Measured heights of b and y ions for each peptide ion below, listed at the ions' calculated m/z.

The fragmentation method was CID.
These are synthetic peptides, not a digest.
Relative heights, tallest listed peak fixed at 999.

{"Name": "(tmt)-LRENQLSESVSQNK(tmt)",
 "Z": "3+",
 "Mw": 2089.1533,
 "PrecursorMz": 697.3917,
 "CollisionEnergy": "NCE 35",
 "peak_list": {"250.181": [10, "b2++"], "309.692": [20, "y3++"], "314.703": [40, "b3++"], "343.254": [10, "b1+"], "353.208": [40, "y4++"], "371.724": [30, "b4++"], "376.276": [230, "y1+"], "435.753": [120, "b5++"], "490.319": [619, "y2+"], "492.295": [140, "b6++"], "499.355": [10, "b2+"], "535.811": [230, "b7++"], "600.333": [909, "b8++"], "610.838": [10, "y9++"], "618.377": [340, "y3+"], "628.398": [80, "b3+"], "643.849": [939, "b9++"], "674.867": [10, "y10++"], "705.409": [999, "y4+"], "736.899": [559, "b11++"], "742.441": [30, "b4+"], "800.928": [420, "b12++"], "804.478": [170, "y5+"], "857.950": [380, "b13++"], "870.500": [50, "b5+"], "874.460": [70, "y13++"], "891.510": [260, "y6+"], "983.584": [70, "b6+"], "1020.552": [60, "y7+"], "1070.616": [40, "b7+"], "1107.584": [90, "y8+"], "1199.658": [80, "b8+"], "1220.668": [20, "y9+"], "1286.690": [60, "b9+"], "1385.759": [90, "b10+"], "1462.770": [10, "y11+"], "1472.791": [20, "b11+"]}}

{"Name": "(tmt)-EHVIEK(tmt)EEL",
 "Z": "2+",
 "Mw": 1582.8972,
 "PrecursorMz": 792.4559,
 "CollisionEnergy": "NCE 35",
 "peak_list": {"359.213": [220, "b1+"], "495.289": [20, "y6++"], "496.272": [260, "b2+"], "595.340": [320, "b3+"], "597.866": [280, "b6++"], "613.353": [90, "y8++"], "662.387": [599, "b7++"], "708.424": [210, "b4+"], "726.909": [999, "b8++"], "747.445": [310, "y4+"], "837.467": [230, "b5+"], "876.488": [240, "y5+"], "989.572": [480, "y6+"], "1088.640": [250, "y7+"], "1225.699": [330, "y8+"]}}

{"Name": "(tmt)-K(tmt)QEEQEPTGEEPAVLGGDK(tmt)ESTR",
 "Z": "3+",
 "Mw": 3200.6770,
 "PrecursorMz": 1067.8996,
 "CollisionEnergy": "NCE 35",
 "peak_list": {"363.199": [80, "y3+"], "425.253": [659, "y5++"], "482.767": [10, "y6++"], "487.290": [80, "b4++"], "492.241": [30, "y4+"], "511.277": [40, "y7++"], "539.788": [170, "y8++"], "551.319": [110, "b5++"], "587.428": [110, "b1+"], "596.330": [90, "y9++"], "615.840": [100, "b6++"], "645.864": [80, "y10++"], "664.367": [80, "b7++"], "681.383": [50, "y11++"], "714.890": [80, "b8++"], "715.487": [130, "b2+"], "729.909": [929, "y12++"], "743.401": [150, "b9++"], "794.431": [190, "y13++"], "807.922": [220, "b10++"], "844.529": [170, "b3+"], "849.499": [360, "y5+"], "858.952": [70, "y14++"], "872.444": [829, "b11++"], "887.463": [160, "y15++"], "920.970": [130, "b12++"], "937.987": [40, "y16++"], "956.489": [450, "b13++"], "964.526": [70, "y6+"], "973.572": [260, "b4+"], "986.513": [999, "y17++"], "1006.023": [260, "b14++"], "1021.548": [130, "y7+"], "1051.034": [70, "y18++"], "1078.569": [300, "y8+"], "1091.076": [10, "b16++"], "1101.630": [170, "b5+"], "1115.063": [50, "y19++"], "1119.586": [10, "b17++"], "1177.100": [70, "b18++"], "1179.585": [100, "y20++"], "1191.653": [360, "y9+"], "1230.673": [719, "b6+"], "1244.106": [60, "y21++"], "1290.721": [110, "y10+"], "1308.135": [40, "y22++"], "1355.729": [30, "b19++"], "1361.759": [60, "y11+"], "1420.250": [160, "b20++"], "1428.773": [60, "b8+"], "1458.811": [509, "y12+"], "1463.766": [50, "b21++"], "1485.795": [50, "b9+"], "1514.290": [370, "b22++"], "1587.854": [140, "y13+"], "1614.838": [180, "b10+"], "1716.897": [30, "y14+"], "1743.880": [270, "b11+"], "1773.918": [30, "y15+"], "1874.966": [10, "y16+"], "1911.970": [30, "b13+"], "1972.018": [70, "y17+"]}}

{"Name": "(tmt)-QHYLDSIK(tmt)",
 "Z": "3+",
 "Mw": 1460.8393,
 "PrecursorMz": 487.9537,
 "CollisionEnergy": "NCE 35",
 "peak_list": {"248.147": [60, "b2++"], "288.700": [310, "y3++"], "329.679": [729, "b3++"], "358.229": [50, "b1+"], "376.276": [839, "y1+"], "386.221": [569, "b4++"], "402.755": [50, "y5++"], "443.735": [999, "b5++"], "495.288": [380, "b2+"], "543.793": [70, "b7++"], "552.816": [30, "y7++"], "576.392": [370, "y3+"], "658.351": [230, "b3+"], "691.419": [589, "y4+"], "771.435": [40, "b4+"], "804.503": [140, "y5+"], "886.462": [20, "b5+"]}}

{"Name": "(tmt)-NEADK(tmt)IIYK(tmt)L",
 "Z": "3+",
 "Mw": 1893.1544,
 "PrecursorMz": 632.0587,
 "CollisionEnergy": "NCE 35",
 "peak_list": {"344.213": [30, "b1+"], "473.256": [90, "b2+"], "489.360": [60, "y2+"], "508.792": [120, "b5++"], "544.293": [40, "b3+"], "565.335": [250, "b6++"], "618.428": [999, "y6++"], "621.877": [180, "b7++"], "652.423": [160, "y3+"], "659.320": [480, "b4+"], "675.942": [40, "y7++"], "703.408": [80, "b8++"], "711.460": [180, "y8++"], "765.507": [130, "y4+"], "775.982": [80, "y9++"], "878.591": [40, "y5+"], "1129.662": [10, "b6+"], "1242.746": [10, "b7+"]}}